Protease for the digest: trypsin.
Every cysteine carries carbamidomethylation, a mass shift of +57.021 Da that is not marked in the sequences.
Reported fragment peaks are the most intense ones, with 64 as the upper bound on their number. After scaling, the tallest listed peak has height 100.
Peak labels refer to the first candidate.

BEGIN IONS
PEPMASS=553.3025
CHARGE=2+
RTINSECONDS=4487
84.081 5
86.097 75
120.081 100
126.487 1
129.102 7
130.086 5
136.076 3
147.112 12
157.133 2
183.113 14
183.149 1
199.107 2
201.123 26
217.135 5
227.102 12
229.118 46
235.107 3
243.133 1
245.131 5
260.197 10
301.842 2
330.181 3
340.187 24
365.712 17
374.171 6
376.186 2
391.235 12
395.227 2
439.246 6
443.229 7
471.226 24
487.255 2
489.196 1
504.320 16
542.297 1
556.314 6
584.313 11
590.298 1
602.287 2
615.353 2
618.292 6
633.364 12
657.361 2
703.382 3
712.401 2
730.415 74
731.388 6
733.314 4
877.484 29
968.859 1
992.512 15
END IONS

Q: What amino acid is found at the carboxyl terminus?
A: K (lysine).

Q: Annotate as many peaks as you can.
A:
- y(1), 147.112
- y(2), 260.197
- y(3), 391.235
- y(4), 504.320
- y(5), 633.364
- y(6), 730.415
- y(6)^2+, 365.712
- y(7), 877.484
- y(7)^2+, 439.246
- y(8), 992.512
- b(2), 229.118
- b(3), 376.186
- b(5), 602.287
- y(1)-18, 129.102
- y(1)-17, 130.086
- y(5)-18, 615.353
- y(6)-18, 712.401
- a(2), 201.123
- int PE-28, 199.107
- int LM-28, 217.135
- int PE, 227.102
- int EL, 243.133
- int LM, 245.131
- int PEL, 340.187
- int FPE, 374.171
- int PELM, 471.226
- int FPEL, 487.255
- int DFPE, 489.196
- int PELMI, 584.313
- immonium K-17, 84.081
- immonium L/I, 86.097
- immonium F, 120.081

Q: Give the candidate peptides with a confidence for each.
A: LDFPELMIK
Reliability: very high, 99%

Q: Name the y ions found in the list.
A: y1, y2, y3, y4, y5, y6, y7 and y8.

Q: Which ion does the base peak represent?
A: What appears at m/z 120.081 is immonium F, namely the immonium ion of phenylalanine.

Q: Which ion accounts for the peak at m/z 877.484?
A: You are looking at y(7) at m/z 877.484, which corresponds to the last 7 residues (FPELMIK), charge 1+.